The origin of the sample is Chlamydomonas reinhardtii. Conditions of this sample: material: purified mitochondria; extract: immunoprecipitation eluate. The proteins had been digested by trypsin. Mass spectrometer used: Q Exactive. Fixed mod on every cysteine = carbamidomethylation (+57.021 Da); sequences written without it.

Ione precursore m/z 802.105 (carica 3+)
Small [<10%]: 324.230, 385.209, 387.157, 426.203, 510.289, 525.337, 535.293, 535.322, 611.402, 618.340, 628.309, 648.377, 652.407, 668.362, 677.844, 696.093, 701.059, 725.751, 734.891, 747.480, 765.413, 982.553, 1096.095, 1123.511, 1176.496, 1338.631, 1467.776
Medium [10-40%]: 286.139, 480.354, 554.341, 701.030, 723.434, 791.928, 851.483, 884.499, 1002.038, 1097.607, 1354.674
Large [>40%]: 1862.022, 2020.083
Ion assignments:
y5	535.293
y6	648.377
y11^2+	628.309
y12	1354.674
y12^2+	677.844
y13	1467.776
y17	1862.022
y19	2020.083
b3	286.139
b4	385.209
y19-NH3^2+	1002.038
Best match: DVAVGTPLALLVEDPEHLAAFAR (0.90)
Intensity explained: 51%